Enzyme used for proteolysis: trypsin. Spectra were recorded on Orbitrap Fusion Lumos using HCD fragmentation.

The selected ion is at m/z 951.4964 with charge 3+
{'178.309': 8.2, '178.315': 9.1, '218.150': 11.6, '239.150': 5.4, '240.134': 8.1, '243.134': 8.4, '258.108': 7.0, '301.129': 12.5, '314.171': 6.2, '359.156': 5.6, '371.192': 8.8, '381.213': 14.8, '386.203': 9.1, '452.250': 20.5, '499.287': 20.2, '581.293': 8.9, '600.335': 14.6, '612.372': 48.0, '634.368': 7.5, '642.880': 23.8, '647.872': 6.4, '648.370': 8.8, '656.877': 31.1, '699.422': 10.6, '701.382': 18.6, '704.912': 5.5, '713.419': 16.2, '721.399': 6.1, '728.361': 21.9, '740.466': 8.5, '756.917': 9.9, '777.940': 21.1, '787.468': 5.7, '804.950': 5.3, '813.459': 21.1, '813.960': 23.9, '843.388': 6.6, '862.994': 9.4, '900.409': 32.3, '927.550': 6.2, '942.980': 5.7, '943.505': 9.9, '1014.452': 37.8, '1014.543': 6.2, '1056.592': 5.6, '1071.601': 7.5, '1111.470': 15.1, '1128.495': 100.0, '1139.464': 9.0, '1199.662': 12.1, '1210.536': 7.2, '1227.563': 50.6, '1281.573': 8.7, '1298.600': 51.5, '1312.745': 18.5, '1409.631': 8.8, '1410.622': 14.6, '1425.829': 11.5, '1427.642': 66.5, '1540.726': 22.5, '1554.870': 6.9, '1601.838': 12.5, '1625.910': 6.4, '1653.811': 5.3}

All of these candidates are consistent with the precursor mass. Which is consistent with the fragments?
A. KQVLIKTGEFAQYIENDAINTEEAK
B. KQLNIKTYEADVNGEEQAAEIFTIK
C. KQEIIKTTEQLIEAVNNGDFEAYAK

C = KQEIIKTTEQLIEAVNNGDFEAYAK. Match counts for b and y ions: 1 for A, 0 for B and 30 for C.

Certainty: high, 99%
Annotated peaks: y2 218.15 | b2-18 239.15 | b2-17 240.13 | internal EI 243.13 | internal QE 258.11 | internal IEA 314.17 | internal TEQ 359.16 | internal QEI 371.19 | y3 381.21 | b3 386.20 | y4 452.25 | b4 499.29 | y5 581.29 | b10^2+ 600.34 | b5 612.37 | b11-18^2+ 647.87 | b11-17^2+ 648.37 | b11^2+ 656.88 | b12-17^2+ 704.91 | b12^2+ 713.42 | y6 728.36 | b6 740.47 | b13^2+ 777.94 | b14-17^2+ 804.95 | b14^2+ 813.46 | b14^2+ isotope 813.96 | y7 843.39 | b15^2+ 862.99 | y8 900.41 | y9 1014.45 | b9 1071.60 | y10-17 1111.47 | y10 1128.50 | b10 1199.66 | y11-17 1210.54 | y11 1227.56 | y12-17 1281.57 | y12 1298.60 | b11 1312.75 | y13-18 1409.63 | y13-17 1410.62 | b12 1425.83 | y13 1427.64 | y14 1540.73 | b13 1554.87 | b14 1625.91 | y15 1653.81